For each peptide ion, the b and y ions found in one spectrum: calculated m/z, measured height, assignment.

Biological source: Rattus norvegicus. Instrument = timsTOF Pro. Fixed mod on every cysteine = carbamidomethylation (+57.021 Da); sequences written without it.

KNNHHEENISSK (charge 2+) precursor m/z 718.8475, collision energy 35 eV
(321.177 : 100) = y(3)
(357.188 : 89) = b(3)
(494.247 : 96) = b(4)
(677.346 : 37) = y(6)
(760.349 : 35) = b(6)
(806.389 : 59) = y(7)
(889.391 : 52) = b(7)
(943.448 : 76) = y(8)
(1116.518 : 47) = b(9)

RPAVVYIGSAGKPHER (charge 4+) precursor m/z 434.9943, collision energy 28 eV
(254.161 : 42) = b(2)
(304.162 : 28) = y(2)
(325.198 : 47) = b(3)
(362.198 : 31) = y(6)(2+)
(424.267 : 46) = b(4)
(441.220 : 37) = y(3)
(441.233 : 32) = y(8)(2+)
(469.744 : 99) = y(9)(2+)
(523.335 : 75) = b(5)
(526.286 : 43) = y(10)(2+)
(538.273 : 100) = y(4)
(666.368 : 27) = y(5)
(686.398 : 92) = b(6)
(723.390 : 33) = y(6)
(794.427 : 22) = y(7)
(799.482 : 29) = b(7)
(881.459 : 17) = y(8)
(938.480 : 21) = y(9)
(1051.564 : 20) = y(10)
(1071.595 : 46) = b(11)

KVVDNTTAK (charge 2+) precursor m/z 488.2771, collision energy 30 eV
(228.171 : 9) = b(2)
(319.198 : 15) = y(3)
(420.245 : 14) = y(4)
(442.266 : 9) = b(4)
(534.288 : 12) = y(5)
(556.309 : 6) = b(5)
(649.315 : 21) = y(6)
(657.357 : 8) = b(6)
(748.384 : 100) = y(7)
(758.404 : 5) = b(7)
(829.441 : 9) = b(8)
(847.452 : 37) = y(8)